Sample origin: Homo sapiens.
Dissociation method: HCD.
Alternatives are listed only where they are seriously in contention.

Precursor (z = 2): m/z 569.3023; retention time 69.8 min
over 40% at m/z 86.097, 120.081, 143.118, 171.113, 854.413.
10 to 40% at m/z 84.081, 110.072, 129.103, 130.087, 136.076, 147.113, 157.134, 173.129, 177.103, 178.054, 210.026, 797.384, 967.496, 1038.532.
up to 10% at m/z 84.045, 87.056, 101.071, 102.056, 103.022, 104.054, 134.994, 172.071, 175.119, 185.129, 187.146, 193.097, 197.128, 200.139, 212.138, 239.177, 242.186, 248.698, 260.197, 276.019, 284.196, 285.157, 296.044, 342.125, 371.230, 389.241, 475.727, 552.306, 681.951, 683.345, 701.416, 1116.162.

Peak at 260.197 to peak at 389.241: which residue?
Observed 129.044, residue mass 129.043, matched to glutamate (E).

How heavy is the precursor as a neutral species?
First m/z − 1.00728, then × 2: 1136.590 Da.

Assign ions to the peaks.
84.045 imm(E-H2O), 84.081 imm(K-NH3), 86.097 imm(L/I), 87.056 imm(N), 102.056 imm(E), 104.054 imm(M), 129.103 y1-H2O, 130.087 y1-NH3, 136.076 imm(Y), 143.118 a2, 147.113 y1, 157.134 internal AL-CO, 171.113 b2, 172.071 internal GN, 185.129 internal AL, 242.186 y2-H2O, 260.197 y2, 284.196 b3, 285.157 internal LGN, 371.230 y3-H2O, 389.241 y3, 552.306 y4, 683.345 y5, 797.384 y6, 854.413 y7, 967.496 y8, 1038.532 y9

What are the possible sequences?
VALGNMYELK - confident, 99%

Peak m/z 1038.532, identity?
Peak m/z 1038.532 -> y9: the last 9 residues (ALGNMYELK), charge 1+.